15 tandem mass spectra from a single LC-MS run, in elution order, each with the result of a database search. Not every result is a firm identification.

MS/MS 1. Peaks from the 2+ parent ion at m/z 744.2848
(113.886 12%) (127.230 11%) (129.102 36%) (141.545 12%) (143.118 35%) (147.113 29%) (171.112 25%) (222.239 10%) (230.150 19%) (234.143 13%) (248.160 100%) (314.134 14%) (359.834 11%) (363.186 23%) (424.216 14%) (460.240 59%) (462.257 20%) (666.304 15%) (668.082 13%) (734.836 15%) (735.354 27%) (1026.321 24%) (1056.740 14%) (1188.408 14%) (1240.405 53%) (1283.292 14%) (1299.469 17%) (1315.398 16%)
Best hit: VAEDDEDDDVDTK with a sodium ion in place of a proton (+21.982 Da); the site is not settled - 90%
Measured neutral mass: 1486.555 Da
What each peak is:
248.160  y2
1240.405  b11
129.102  y1-H2O
143.118  a2
147.113  y1
171.112  b2
1026.321  b9
363.186  y3
462.257  y4
230.150  y2-H2O
1188.408  y10

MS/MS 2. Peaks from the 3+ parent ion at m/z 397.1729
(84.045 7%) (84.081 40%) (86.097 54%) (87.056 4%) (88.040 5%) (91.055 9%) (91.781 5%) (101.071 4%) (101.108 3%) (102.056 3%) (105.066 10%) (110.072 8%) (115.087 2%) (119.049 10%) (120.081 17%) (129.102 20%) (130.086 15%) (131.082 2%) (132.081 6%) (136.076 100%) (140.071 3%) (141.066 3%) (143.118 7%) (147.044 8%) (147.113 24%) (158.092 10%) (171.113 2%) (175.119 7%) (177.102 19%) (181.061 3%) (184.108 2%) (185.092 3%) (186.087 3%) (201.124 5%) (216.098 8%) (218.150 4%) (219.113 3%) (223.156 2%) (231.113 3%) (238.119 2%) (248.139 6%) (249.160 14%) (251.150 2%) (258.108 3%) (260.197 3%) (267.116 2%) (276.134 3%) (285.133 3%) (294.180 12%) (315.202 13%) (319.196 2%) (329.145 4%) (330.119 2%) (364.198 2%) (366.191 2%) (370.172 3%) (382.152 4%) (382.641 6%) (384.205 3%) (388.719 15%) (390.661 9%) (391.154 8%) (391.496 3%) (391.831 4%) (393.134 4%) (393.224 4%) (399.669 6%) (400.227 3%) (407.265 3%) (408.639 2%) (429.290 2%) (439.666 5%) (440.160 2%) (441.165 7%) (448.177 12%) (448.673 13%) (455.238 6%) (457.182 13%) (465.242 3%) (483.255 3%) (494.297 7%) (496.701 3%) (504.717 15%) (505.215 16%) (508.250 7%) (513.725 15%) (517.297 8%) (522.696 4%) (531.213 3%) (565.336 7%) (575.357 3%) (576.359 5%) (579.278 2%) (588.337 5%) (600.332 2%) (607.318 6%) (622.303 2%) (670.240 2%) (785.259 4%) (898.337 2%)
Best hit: YIDQEELNK with a calcium ion in place of two protons (+37.947 Da) (unlocalised) - 90%
Measured neutral mass: 1188.497 Da
What each peak is:
136.076  Imm-Y
86.097  Imm-L/I
84.081  Imm-K-NH3
147.113  y1
129.102  y1-H2O
505.215  y8-NH3^2
504.717  y8-H2O^2
130.086  y1-NH3
513.725  y8^2
249.160  a2
457.182  y7^2
448.673  y7-NH3^2
448.177  y7-H2O^2
390.661  y6-H2O^2
391.154  y6-NH3^2
84.045  Imm-E-H2O
399.669  y6^2
88.040  Imm-D
87.056  Imm-N
391.831  precursor-NH3^3 13C
101.071  Imm-Q
101.108  Imm-K
391.496  precursor-NH3^3
102.056  Imm-E
131.082  y2^2

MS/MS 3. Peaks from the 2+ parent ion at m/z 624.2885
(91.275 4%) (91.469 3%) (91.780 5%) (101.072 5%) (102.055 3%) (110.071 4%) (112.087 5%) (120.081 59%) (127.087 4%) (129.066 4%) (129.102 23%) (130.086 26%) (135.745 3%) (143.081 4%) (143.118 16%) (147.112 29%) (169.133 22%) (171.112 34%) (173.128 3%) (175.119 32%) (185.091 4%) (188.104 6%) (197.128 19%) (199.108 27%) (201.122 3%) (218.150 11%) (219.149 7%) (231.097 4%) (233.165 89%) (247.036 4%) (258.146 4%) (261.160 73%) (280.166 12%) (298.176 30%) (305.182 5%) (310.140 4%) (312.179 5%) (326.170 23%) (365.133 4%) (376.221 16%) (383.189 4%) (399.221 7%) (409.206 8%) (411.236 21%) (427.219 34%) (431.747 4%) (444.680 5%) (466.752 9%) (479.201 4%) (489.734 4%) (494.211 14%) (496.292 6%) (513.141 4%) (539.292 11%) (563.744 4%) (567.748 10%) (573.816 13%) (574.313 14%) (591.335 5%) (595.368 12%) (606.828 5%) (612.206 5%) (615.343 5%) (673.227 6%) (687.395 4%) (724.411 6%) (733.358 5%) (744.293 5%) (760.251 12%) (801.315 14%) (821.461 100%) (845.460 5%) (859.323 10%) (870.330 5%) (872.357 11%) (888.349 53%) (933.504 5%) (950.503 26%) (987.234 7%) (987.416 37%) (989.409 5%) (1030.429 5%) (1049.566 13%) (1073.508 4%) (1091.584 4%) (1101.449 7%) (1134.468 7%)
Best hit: LFVSGAC(cam)DASAK, carrying a sodium ion in place of a proton (+21.982 Da) at an undetermined site - 90%
Organism: Mus musculus
Measured neutral mass: 1246.562 Da
What each peak is:
233.165  a2
261.160  b2
120.081  Imm-F
888.349  y9
987.416  y10
147.112  y1
130.086  y1-NH3
129.102  y1-H2O
376.221  y4
494.211  y10^2
801.315  y8
218.150  y2
872.357  b8
567.748  y11^2
305.182  y3
101.072  GA-CO internal
870.330  y9-H2O
444.680  y9^2
1030.429  b10
744.293  y7
129.066  GA internal
201.122  y2-NH3

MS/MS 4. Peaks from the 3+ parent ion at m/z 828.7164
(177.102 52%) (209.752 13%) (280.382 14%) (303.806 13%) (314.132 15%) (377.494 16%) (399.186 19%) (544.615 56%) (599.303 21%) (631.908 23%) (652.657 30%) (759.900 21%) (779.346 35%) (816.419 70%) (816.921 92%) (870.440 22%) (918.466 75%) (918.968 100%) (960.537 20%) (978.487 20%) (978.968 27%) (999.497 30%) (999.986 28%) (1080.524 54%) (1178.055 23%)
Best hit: NWMFSN(deam)AKSPPHC(cam)ELMAGHLR - 20% / N(deam)WMFSNAKSPPHC(cam)ELMAGHLR - 20% / anything else - 60%
Measured neutral mass: 2483.127 Da
What each peak is under the best match:
816.921  y14^2

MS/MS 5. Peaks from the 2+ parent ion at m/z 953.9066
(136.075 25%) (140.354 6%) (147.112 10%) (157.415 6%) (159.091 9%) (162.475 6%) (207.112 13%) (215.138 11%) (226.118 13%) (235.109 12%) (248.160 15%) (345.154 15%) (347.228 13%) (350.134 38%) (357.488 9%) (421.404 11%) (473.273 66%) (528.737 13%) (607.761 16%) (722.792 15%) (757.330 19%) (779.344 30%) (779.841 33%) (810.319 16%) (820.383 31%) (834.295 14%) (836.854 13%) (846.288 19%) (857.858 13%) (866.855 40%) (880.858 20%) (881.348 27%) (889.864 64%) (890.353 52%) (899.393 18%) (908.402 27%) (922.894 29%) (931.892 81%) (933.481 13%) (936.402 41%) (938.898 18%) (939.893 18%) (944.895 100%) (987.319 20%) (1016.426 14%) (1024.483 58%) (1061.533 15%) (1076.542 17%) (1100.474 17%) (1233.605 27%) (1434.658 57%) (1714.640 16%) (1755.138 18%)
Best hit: YADLTEDQLPSC(cam)ESLK plus a calcium ion in place of two protons (+37.947 Da), site not determined - 90%
Organism: Mus musculus
Measured neutral mass: 1905.799 Da
What each peak is:
944.895  precursor-H2O^2
350.134  b3
779.841  y13^2 13C
820.383  y7
779.344  y13^2
136.075  Imm-Y
846.288  b7
1061.533  y9
722.792  y12^2
207.112  a2
836.854  y14^2
347.228  y3
933.481  y8
235.109  b2
147.112  y1

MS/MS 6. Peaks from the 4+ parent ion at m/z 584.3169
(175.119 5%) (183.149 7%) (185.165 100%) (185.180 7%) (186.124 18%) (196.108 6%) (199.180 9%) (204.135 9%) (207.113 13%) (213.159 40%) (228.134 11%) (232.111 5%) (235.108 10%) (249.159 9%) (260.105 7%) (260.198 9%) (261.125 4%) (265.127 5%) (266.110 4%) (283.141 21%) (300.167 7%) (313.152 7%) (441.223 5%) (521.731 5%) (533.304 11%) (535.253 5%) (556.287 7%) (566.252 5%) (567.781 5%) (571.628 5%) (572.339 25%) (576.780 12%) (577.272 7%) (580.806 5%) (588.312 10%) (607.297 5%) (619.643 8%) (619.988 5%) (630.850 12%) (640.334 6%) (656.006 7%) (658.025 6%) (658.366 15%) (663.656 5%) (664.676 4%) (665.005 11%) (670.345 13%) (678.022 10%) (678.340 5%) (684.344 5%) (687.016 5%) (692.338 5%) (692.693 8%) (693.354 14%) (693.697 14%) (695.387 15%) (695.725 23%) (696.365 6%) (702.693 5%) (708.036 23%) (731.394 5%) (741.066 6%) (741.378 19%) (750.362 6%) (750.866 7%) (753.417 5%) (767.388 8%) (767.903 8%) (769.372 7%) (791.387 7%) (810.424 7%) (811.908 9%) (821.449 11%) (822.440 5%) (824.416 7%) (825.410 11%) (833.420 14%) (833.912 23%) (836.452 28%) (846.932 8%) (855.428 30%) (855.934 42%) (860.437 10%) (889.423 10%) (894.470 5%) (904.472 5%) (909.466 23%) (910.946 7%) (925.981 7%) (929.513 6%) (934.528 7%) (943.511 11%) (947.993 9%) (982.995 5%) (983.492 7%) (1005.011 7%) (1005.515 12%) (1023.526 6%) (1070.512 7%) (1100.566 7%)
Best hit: no reliable match
Measured neutral mass: 2333.238 Da

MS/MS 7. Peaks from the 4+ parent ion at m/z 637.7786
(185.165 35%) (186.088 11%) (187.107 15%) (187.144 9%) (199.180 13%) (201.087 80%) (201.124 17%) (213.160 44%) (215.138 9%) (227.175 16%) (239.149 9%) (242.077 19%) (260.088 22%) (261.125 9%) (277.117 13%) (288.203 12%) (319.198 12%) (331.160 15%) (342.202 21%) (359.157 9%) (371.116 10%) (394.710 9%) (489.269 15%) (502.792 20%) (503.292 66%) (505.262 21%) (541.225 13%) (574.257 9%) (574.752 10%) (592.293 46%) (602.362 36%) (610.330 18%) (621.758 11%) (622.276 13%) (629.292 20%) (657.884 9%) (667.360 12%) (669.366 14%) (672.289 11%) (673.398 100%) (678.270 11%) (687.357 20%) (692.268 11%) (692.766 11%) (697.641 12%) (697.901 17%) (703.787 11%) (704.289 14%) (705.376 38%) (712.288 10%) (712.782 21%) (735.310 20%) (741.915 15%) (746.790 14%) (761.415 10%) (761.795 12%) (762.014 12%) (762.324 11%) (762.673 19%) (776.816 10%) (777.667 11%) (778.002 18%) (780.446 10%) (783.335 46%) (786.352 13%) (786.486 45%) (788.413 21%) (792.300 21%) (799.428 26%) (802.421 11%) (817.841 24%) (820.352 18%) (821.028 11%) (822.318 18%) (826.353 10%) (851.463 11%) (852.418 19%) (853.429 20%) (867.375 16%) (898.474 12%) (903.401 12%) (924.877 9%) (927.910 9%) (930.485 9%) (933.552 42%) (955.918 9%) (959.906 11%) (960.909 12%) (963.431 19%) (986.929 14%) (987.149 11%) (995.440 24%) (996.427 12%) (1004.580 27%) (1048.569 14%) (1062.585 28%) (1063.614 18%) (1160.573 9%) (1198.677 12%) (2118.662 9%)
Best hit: AEGSDVANAVLDGADC(cam)IM(ox)LSGETAK, carrying a potassium ion in place of a proton (+37.956 Da) at an undetermined site - 40% / anything else - 60%
Measured neutral mass: 2547.085 Da
What each peak is:
201.087  b2
592.293  y6
705.376  y7
817.841  y15^2
995.440  y19^2
505.262  y5
788.413  y8-CH4SO
853.429  y8 13C
852.418  y8
963.431  y19-CH4SO^2
201.124  y2-NH3
867.375  y16^2
704.289  y13^2 13C
986.929  y19-NH3^2
541.225  b6-H2O
319.198  y3
959.906  y18^2
703.787  y13^2

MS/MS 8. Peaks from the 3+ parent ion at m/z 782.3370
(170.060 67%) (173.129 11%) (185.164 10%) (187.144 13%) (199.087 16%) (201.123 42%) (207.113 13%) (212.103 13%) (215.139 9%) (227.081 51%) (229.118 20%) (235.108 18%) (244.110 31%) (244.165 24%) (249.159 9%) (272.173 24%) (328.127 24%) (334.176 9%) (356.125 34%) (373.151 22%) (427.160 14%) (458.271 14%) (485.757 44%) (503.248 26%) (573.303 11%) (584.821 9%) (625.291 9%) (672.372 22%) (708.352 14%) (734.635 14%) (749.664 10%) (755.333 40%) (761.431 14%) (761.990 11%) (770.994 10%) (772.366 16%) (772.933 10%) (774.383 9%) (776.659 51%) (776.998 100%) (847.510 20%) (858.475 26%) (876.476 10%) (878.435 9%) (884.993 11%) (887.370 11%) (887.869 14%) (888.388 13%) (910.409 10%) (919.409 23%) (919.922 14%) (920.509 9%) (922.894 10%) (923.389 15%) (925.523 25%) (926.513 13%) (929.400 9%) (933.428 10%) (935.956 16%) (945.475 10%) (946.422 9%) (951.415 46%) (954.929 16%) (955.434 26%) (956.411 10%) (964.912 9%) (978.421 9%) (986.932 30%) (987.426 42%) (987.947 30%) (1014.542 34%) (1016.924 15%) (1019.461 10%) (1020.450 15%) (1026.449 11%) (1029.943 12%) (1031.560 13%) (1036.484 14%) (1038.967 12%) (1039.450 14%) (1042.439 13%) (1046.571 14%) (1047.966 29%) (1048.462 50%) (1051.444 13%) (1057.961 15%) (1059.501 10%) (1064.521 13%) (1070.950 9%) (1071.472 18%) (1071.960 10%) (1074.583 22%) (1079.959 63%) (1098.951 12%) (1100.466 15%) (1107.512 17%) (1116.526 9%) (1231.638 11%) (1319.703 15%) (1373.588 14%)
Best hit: WGEAGAEYVVESTGVFTTM(ox)EK with a calcium ion in place of two protons (+37.947 Da) (unlocalised) - 90%
Measured neutral mass: 2343.989 Da
What each peak is:
776.998  precursor-NH3^3 13C
1079.959  y20^2
776.659  precursor-NH3^3
1048.462  y20-CH4SO^2 13C
951.415  y17^2
987.426  y18^2 13C
755.333  y6-NH3
244.110  b2
986.932  y18^2
1047.966  y20-CH4SO^2
955.434  y18-CH4SO^2 13C
919.409  y17-CH4SO^2
373.151  b3
954.929  y18-CH4SO^2
772.366  y6
923.389  y16^2 13C
887.869  y15^2 13C
212.103  y3^2
1051.444  y19^2
1042.439  y19-H2O^2
887.370  y15^2
922.894  y16^2
625.291  y5
1116.526  y10
978.421  y18-NH3^2
1070.950  y20-H2O^2

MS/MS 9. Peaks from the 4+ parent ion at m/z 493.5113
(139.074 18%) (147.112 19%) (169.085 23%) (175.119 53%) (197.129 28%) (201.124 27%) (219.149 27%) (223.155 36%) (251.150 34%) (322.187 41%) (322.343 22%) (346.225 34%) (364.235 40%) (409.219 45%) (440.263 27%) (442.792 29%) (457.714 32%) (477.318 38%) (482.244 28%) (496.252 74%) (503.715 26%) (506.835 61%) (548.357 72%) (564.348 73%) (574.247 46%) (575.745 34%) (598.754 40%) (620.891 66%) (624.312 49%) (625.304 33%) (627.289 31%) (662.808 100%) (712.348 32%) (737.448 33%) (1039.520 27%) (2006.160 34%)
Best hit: HILLAVANDEELNQLLK plus a calcium ion in place of two protons (+37.947 Da), site not determined - 40% / anything else - 60%
Measured neutral mass: 1970.016 Da
What each peak is:
662.808  y11^2
548.357  b5
364.235  b3
477.318  b4
223.155  a2
346.225  b3-H2O
251.150  b2
712.348  y12^2
627.289  y10^2
147.112  y1

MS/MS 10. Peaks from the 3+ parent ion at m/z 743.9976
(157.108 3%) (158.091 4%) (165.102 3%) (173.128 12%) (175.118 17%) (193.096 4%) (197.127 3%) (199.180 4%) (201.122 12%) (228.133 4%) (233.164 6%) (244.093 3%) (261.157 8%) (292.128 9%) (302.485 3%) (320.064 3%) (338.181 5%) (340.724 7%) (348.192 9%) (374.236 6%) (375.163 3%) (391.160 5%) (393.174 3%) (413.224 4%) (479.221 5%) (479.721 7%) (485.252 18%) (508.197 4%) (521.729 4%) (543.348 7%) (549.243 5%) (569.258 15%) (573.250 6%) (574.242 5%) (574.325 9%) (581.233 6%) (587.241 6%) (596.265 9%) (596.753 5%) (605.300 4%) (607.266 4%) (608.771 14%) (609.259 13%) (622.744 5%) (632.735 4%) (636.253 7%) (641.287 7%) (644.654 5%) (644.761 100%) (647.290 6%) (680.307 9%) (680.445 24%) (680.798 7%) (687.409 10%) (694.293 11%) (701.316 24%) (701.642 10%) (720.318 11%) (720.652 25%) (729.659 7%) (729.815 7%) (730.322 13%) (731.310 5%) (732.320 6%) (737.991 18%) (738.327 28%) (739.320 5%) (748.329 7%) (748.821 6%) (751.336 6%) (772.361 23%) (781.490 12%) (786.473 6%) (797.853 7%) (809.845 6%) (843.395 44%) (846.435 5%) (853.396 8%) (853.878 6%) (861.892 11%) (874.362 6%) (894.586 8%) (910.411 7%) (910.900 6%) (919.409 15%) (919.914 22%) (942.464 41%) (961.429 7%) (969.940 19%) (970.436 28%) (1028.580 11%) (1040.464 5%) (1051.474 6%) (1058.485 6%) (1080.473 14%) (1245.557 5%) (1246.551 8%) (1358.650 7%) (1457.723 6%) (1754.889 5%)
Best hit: not identified
Measured neutral mass: 2228.971 Da

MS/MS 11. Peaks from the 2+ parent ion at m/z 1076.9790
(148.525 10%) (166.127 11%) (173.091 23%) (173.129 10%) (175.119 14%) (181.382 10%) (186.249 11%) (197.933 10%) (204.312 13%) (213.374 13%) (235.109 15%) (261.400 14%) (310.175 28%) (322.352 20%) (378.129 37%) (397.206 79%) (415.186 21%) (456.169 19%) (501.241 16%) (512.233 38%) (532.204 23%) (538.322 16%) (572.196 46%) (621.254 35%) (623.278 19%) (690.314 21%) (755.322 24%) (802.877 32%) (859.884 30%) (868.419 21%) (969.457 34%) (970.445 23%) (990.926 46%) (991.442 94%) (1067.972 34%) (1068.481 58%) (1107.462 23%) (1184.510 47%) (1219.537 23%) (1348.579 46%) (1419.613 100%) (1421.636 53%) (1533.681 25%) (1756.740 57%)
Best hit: TAFDDAIAELDTLNEDSYK, carrying a sodium ion in place of a proton (+21.982 Da) at an undetermined site - 90%
Organism: Mus musculus
Measured neutral mass: 2151.943 Da
What each peak is:
1419.613  y12
397.206  y3
1068.481  precursor-H2O^2 13C
1756.740  b16
1184.510  b11
1348.579  y11
990.926  y17^2
512.233  y4
378.129  FDD internal
621.254  b6
969.457  y8
1067.972  precursor-H2O^2
859.884  y15^2
310.175  y2
755.322  y6
1219.537  y10
173.091  b2
532.204  b5-H2O

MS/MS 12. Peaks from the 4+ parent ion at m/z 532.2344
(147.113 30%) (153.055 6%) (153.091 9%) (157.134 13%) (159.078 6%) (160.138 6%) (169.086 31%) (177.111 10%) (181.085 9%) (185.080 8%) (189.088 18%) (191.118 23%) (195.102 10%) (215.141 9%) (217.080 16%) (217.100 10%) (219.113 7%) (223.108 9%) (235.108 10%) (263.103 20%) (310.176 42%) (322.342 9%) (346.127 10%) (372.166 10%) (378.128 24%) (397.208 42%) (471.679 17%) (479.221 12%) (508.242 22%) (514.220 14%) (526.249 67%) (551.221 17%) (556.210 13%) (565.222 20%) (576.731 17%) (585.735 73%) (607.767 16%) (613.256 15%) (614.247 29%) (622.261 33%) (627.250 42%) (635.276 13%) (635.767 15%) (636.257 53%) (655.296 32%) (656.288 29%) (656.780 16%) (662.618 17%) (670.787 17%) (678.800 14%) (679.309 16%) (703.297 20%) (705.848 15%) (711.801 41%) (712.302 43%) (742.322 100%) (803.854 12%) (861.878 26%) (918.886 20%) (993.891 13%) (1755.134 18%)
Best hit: AAFDDAIAELDTLSEESYK with a calcium ion in place of two protons (+37.947 Da) (unlocalised) - 90%
Organism: Mus musculus
Measured neutral mass: 2124.908 Da
What each peak is:
742.322  y6
526.249  y4
712.302  y12^2 13C
397.208  y3
310.176  y2
711.801  y12^2
655.296  y5
147.113  y1
378.128  FDD internal
508.242  y4-H2O
918.886  y16^2
803.854  y14^2
346.127  SEE internal

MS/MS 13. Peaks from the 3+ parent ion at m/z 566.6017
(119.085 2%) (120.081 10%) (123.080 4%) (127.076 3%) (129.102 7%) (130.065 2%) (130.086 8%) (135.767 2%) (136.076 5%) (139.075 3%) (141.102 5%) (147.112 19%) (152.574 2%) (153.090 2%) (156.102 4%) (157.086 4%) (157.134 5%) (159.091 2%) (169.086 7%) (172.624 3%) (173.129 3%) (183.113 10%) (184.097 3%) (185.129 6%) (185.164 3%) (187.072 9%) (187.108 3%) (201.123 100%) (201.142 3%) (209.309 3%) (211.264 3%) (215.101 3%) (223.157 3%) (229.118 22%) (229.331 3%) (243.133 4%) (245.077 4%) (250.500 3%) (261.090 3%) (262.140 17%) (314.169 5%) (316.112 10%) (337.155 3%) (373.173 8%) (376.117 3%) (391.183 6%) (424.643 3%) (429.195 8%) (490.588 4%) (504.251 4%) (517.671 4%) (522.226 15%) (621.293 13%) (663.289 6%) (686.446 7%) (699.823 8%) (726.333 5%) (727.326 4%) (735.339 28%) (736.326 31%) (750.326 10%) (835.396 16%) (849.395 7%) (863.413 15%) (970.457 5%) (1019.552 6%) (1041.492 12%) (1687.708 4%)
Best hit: DLADELALVDVMEDK with a sodium ion in place of a proton (+21.982 Da); the site is not settled - 90%
Organism: Mus musculus
Measured neutral mass: 1696.783 Da
What each peak is:
201.123  a2
736.326  y6
735.339  y13^2
229.118  b2
147.112  y1
262.140  y2
835.396  y7
522.226  y4
863.413  b8
621.293  y5
750.326  b7
373.173  y3-H2O
130.086  y1-NH3
699.823  y12^2
129.102  y1-H2O
849.395  precursor^2
391.183  y3
185.129  LA internal
157.134  LA-CO internal
726.333  y13-H2O^2
314.169  ELA internal
243.133  EL internal
245.077  ED internal
376.117  MED internal
261.090  ME internal
215.101  VD internal
187.108  VD-CO internal

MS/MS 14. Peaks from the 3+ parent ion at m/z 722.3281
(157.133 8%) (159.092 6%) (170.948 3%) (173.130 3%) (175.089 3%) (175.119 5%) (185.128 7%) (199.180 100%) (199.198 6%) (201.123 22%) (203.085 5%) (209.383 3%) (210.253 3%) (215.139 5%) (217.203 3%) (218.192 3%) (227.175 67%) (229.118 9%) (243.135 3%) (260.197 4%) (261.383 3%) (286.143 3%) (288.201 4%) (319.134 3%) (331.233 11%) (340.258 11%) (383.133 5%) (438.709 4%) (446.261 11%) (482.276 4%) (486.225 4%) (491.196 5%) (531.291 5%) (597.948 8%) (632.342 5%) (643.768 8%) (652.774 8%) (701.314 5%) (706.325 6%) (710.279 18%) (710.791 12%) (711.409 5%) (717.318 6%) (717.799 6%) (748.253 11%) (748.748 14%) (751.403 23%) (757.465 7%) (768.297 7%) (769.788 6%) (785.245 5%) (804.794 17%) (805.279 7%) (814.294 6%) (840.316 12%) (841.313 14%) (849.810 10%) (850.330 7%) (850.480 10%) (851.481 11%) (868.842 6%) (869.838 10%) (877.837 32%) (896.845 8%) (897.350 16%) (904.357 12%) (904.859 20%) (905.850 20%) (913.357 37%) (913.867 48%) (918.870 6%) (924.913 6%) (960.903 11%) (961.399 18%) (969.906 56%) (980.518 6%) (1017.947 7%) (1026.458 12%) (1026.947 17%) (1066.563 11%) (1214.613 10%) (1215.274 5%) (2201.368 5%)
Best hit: LLLAGYDDFNC(cam)NVWDALK plus a calcium ion in place of two protons (+37.947 Da), site not determined - 90%
Organism: Mus musculus
Measured neutral mass: 2163.962 Da
What each peak is:
199.180  a2
227.175  b2
969.906  y16^2
913.867  y15^2 13C
913.357  y15^2
877.837  y14^2
904.859  y15-NH3^2
710.279  y11^2
961.399  y16-NH3^2
1026.458  y17^2
840.316  y13-H2O^2
904.357  y15-H2O^2
331.233  y3
340.258  b3
960.903  y16-H2O^2
446.261  y4
157.133  LA-CO internal
185.128  LA internal
1017.947  y17-NH3^2
868.842  y14-H2O^2
159.092  Imm-W
632.342  y5
260.197  y2

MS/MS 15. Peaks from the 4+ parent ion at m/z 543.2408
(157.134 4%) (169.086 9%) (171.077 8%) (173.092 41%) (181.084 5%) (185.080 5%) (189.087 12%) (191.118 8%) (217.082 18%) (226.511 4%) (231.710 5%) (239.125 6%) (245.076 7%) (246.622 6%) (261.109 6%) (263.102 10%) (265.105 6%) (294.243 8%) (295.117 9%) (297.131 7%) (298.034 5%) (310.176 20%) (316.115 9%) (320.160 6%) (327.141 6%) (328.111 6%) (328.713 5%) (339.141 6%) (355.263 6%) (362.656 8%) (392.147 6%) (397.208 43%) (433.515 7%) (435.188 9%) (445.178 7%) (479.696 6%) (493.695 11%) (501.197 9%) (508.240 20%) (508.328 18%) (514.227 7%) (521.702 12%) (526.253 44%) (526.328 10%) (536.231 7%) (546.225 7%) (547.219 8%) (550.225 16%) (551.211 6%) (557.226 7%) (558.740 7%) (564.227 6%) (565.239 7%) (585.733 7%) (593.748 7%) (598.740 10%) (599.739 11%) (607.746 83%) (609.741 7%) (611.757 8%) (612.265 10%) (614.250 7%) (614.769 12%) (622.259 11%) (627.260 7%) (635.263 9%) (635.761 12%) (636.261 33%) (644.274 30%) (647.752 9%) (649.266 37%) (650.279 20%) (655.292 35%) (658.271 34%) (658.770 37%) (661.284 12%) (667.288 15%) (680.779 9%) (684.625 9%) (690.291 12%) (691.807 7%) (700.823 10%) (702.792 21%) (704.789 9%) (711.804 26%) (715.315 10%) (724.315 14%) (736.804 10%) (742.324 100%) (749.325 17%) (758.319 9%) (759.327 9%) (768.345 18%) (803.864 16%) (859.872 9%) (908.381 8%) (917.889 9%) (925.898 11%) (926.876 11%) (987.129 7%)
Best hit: TAFDEAIAELDTLSEESYK and a calcium ion in place of two protons (+37.947 Da), position not fixed by the fragments - 90%
Organism: Mus musculus
Measured neutral mass: 2168.934 Da
What each peak is:
742.324  y6
526.253  y4
397.208  y3
173.092  b2
655.292  y5
711.804  y12^2
702.792  y12-H2O^2
508.240  y4-H2O
310.176  y2
768.345  y13^2
803.864  y14^2
667.288  y11-H2O^2
724.315  y6-H2O
925.898  y16^2
759.327  y13-H2O^2
635.263  b6
435.188  b4
316.115  DEA internal
859.872  y15-NH3^2
362.656  y6-H2O^2
546.225  b5-H2O
536.231  a5
392.147  FDE internal
564.227  b5
320.160  b3

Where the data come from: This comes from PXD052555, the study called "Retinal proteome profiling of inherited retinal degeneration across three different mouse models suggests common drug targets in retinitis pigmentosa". Species of origin: Mus musculus. Frozen retinas ground in liquid nitrogen, lysed in SDC buffer, reduced with TCEP, alkylated with chloroacetamide, digested with Lys-C and trypsin, desalted on C18; label-free DDA LC-MS/MS on Q Exactive, MaxQuant/MaxLFQ quantification. Conditions of this sample: material: retina; genotype: wild type; health: healthy; time: postnatal day 38; setting: dark rearing to postnatal day 28, then cyclic light rearing for 9 days; sex: male. Digestion was done with trypsin. Fragment spectra were generated by HCD and measured on Q Exactive.